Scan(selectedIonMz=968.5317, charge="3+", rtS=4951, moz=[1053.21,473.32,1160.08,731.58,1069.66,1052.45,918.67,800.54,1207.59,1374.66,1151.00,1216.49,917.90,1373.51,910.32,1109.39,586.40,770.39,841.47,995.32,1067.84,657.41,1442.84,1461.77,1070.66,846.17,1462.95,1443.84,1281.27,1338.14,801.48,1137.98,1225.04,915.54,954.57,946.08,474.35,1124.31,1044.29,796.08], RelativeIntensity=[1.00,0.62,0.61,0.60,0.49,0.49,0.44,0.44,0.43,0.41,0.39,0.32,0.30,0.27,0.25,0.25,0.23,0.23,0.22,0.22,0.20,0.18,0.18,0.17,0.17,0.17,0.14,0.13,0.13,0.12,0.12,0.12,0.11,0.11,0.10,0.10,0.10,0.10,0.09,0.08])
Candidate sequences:
  [TMT6plex]-NLEALALDLMEPEQAVDLTLPK[TMT6plex] with a sodium ion in place of a proton (+21.982 Da); the site is not settled: 90%
Organism: Homo sapiens
Interpreted peaks: 473.32 [y2], 1160.08 [y19^2 or b19^2], 731.58 [y11^2], 1069.66 [b8], 1052.45 [b17^2], 800.54 [y5], 1216.49 [b20^2], 917.90 [y14^2], 910.32 [b14^2], 1109.39 [b18^2], 586.40 [y3], 770.39 [b5 or b12^2], 841.47 [b6], 995.32 [b16^2], 1067.84 [y17^2], 657.41 [b4], 1442.84 [b11], 1461.77 [y11], 1070.66 [b8 iso1], 846.17 [b13^2], 1462.95 [y11 iso1], 1443.84 [b11 iso1], 801.48 [y5 iso1], 915.54 [y6], 954.57 [b7], 474.35 [y2 iso1], 1124.31 [y18^2], 796.08 [y12^2]

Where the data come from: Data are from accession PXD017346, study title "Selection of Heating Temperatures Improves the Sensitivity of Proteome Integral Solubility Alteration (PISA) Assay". The material is from Homo sapiens. The sample: material: cell line lysate. The proteins underwent trypsin digestion. Spectra were recorded on Orbitrap Fusion using CID fragmentation. Fragment m/z values are accurate only to about 0.5.